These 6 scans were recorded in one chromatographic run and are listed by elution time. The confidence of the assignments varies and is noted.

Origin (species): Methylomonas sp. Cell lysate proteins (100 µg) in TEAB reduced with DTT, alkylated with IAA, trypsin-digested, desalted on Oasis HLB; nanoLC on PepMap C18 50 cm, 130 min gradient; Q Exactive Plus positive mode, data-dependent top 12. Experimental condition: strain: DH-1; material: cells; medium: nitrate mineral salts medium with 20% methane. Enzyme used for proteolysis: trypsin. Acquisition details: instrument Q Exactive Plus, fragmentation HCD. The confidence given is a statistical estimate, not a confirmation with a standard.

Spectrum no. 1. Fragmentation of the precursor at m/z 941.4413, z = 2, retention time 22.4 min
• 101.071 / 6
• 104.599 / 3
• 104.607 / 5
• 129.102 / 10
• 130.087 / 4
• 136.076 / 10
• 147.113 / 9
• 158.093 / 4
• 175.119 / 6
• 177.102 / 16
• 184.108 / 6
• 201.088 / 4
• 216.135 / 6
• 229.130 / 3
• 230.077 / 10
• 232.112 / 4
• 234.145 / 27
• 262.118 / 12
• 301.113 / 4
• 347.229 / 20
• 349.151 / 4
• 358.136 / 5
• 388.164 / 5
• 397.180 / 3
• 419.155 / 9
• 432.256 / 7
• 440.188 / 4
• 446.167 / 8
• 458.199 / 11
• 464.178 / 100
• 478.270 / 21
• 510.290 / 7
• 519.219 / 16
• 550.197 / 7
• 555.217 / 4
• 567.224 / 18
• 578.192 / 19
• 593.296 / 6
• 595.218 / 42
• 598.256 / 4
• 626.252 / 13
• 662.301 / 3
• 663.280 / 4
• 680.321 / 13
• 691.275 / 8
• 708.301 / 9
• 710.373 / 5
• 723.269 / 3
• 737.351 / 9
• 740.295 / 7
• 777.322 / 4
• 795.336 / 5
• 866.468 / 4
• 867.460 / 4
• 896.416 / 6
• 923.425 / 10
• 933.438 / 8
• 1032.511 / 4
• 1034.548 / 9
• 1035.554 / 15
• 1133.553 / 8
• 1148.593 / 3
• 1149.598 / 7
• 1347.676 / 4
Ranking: {"[Carbamidomethyl]-AMQM[Oxidation]TLTVTNNGDSAVR": "40%", "other": "60%"}
Peak annotations: 175.12 y1, 432.26 y4, 933.44 y9, 1032.51 y10, 1133.55 y11, 1347.68 y13, 388.16 b3, 158.09 y1-NH3, 101.07 a1, 232.11 a2

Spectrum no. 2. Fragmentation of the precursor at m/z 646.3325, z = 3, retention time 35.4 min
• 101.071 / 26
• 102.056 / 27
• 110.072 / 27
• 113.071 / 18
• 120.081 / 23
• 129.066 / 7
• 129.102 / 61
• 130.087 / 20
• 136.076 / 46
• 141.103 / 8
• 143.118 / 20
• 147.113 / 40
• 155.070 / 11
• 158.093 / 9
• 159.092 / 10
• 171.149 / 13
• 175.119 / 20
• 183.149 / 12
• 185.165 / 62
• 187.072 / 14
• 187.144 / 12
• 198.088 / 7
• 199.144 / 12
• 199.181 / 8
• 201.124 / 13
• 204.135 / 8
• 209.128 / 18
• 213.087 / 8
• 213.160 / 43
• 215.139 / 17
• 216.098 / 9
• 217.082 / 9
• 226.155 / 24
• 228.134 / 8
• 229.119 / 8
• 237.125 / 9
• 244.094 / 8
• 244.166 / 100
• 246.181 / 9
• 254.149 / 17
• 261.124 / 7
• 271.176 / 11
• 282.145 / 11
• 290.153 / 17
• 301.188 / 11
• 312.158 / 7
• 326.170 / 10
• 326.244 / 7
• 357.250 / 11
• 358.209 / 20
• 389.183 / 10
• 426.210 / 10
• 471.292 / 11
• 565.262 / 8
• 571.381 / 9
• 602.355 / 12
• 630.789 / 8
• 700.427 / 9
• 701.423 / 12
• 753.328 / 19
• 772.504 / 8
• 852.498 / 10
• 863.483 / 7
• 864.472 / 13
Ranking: {"VIITDSEGEQ[Deamidated]YETLIPK as its M+1 isotope": "90%"}
Mods: deamidation on Q10
Bond coverage: 8 of 16
Peak annotations: 147.11 y1, 244.17 y2, 357.25 y3, 571.38 y5, 700.43 y6, 863.48 y7, 213.16 b2, 326.24 b3, 129.10 y1-H2O, 130.09 y1-NH3, 226.16 y2-H2O, 185.17 a2, 102.06 Imm-E, 136.08 Imm-Y

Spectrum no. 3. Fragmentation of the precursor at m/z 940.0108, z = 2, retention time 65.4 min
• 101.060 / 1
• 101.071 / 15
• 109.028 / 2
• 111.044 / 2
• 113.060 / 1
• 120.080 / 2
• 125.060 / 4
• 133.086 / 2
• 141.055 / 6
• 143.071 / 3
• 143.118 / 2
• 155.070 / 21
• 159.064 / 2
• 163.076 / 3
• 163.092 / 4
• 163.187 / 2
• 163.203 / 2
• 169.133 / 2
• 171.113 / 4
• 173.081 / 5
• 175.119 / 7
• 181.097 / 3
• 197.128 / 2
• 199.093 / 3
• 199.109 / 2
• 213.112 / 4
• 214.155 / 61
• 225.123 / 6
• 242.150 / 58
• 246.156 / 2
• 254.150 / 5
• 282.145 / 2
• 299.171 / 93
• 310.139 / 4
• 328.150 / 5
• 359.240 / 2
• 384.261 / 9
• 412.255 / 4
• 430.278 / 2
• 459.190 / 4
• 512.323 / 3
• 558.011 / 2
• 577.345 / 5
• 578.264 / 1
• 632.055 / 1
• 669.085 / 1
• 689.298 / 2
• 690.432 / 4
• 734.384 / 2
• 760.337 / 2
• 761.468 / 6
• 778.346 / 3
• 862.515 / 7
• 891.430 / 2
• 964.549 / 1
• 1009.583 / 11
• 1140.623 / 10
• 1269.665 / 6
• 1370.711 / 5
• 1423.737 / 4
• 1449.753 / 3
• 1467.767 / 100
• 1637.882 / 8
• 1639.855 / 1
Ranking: {"[Carbamidomethyl]-ALGIPTEMFTAIFALAR": "70%", "other": "30%"}
Peak annotations: 175.12 y1, 246.16 y2, 359.24 y3, 430.28 y4, 577.35 y5, 690.43 y6, 761.47 y7, 862.52 y8, 1009.58 y9, 1140.62 y10, 1269.67 y11, 1370.71 y12, 1467.77 y13, 734.38 y13²⁺, 1637.88 y15, 242.15 b2, 299.17 b3, 412.26 b4, 1449.75 b13, 101.07 a1, 214.16 a2, 384.26 a4, 143.12 int. LG-CO, 171.11 int. LG, 181.10 int. PT-H2O, 199.11 int. PT, 310.14 int. PTE-H2O, 328.15 int. PTE, 459.19 int. PTEM, 120.08 Imm-F

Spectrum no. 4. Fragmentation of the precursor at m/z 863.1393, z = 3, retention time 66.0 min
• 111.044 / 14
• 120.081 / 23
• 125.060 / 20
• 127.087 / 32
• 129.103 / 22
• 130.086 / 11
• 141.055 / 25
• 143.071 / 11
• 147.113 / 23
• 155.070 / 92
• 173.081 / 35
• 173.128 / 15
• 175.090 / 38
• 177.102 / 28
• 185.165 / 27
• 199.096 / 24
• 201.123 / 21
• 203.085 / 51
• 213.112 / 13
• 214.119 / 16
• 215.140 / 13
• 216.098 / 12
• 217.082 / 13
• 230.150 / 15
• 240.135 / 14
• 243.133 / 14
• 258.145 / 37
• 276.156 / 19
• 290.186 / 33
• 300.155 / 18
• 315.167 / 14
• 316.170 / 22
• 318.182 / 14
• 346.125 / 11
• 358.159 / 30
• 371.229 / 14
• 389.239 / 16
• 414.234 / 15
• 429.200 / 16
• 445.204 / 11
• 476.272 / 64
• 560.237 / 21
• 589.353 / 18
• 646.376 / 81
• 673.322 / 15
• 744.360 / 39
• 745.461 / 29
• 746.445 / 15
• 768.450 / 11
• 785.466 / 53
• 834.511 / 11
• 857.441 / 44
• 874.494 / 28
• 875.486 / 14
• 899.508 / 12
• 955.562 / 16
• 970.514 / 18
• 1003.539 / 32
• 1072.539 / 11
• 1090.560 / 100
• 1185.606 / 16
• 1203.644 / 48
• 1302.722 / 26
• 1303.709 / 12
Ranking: {"AMLEDIAILTGGVVISEEVGLSLEK as its M+1 isotope": "99%"}
Mods: none
Bond coverage: 20 of 24
Peak annotations: 147.11 y1, 276.16 y2, 389.24 y3, 476.27 y4, 589.35 y5, 646.38 y6, 874.49 y8, 1003.54 y9, 1090.56 y10, 1203.64 y11, 1302.72 y12, 203.09 b2, 316.17 b3, 445.20 b4, 560.24 b5, 673.32 b6, 744.36 b7, 857.44 b8, 970.51 b9, 1185.61 b12, 129.10 y1-H2O, 130.09 y1-NH3, 258.15 y2-H2O, 371.23 y3-H2O, 1072.54 y10-H2O, 175.09 a2, 173.13 int. IS-CO, 201.12 int. IS, 214.12 int. GGV, 215.14 int. LT, 216.10 int. TGG, 217.08 int. SE, 243.13 int. LE, 300.16 int. DIA, 315.17 int. TGGV, 346.13 int. SEE, 358.16 int. LED, 429.20 int. EDIA

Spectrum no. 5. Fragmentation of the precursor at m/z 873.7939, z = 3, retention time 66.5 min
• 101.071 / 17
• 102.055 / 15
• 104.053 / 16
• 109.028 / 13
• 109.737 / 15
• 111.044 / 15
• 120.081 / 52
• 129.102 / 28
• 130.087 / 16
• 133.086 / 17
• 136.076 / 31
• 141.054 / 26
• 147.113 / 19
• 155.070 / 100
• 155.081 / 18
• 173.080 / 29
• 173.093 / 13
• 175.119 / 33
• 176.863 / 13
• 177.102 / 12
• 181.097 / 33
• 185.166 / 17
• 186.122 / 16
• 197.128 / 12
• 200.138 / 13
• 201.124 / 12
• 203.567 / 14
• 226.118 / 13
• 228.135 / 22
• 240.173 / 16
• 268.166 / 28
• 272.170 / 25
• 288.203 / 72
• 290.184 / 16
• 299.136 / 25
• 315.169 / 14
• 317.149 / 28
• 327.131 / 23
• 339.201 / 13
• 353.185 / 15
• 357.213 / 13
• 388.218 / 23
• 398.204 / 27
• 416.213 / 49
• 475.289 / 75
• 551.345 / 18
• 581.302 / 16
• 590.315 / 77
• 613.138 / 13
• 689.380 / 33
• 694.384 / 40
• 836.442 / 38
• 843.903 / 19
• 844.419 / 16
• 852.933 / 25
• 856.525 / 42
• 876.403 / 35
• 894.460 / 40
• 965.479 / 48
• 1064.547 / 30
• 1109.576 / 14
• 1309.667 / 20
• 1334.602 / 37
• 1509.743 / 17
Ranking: {"ATSGVPGLAQNIAEMLVEFVDTQVK as its M+2 isotope": "99%"}
Mods: none
Bond coverage: 12 of 24
Peak annotations: 147.11 y1, 475.29 y4, 590.32 y5, 689.38 y6, 836.44 y7, 965.48 y8, 1064.55 y9, 173.09 b2, 317.15 b4, 416.21 b5, 1109.58 b12, 1309.67 b14, 129.10 y1-H2O, 130.09 y1-NH3, 357.21 y3-NH3, 155.08 b2-H2O, 299.14 b4-H2O, 398.20 b5-H2O, 388.22 a5, 268.17 int. PGL, 339.20 int. PGLA, 581.30 int. PGLAQN, 101.07 Imm-Q, 102.06 Imm-E, 104.05 Imm-M, 120.08 Imm-F

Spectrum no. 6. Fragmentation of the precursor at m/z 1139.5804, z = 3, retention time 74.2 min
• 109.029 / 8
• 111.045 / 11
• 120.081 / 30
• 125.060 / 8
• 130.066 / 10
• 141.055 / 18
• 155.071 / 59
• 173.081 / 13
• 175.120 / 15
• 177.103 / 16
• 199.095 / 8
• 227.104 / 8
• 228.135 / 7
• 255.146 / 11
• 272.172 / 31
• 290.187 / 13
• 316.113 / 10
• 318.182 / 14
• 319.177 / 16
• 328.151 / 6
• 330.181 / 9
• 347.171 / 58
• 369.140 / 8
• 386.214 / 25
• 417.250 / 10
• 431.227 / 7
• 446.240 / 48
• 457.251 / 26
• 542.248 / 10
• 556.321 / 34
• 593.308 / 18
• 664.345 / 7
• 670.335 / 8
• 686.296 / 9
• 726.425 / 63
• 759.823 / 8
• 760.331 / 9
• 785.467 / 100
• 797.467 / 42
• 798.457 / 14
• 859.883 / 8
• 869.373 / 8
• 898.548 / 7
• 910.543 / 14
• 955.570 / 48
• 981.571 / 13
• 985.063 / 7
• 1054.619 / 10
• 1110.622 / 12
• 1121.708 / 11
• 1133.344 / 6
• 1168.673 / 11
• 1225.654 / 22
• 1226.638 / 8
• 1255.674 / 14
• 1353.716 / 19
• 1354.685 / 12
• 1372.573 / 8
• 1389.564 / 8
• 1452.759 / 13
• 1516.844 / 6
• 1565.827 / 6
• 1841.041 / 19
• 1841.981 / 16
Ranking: {"EAN[Deamidated]AAQNWSDSLTFLSLLVQDEALAGIVANPR as its M+2 isotope": "85%", "other": "15%"}
Mods: deamidation on N3
Bond coverage: 14 of 31
Peak annotations: 175.12 y1, 272.17 y2, 386.21 y3, 457.25 y4, 556.32 y5, 726.43 y7, 797.47 y8, 910.54 y9, 981.57 y10, 1110.62 y11, 1225.65 y12, 1353.72 y13, 1452.76 y14, 316.11 b3, 255.15 y2-NH3, 369.14 b4-H2O, 1372.57 b13-NH3, 120.08 Imm-F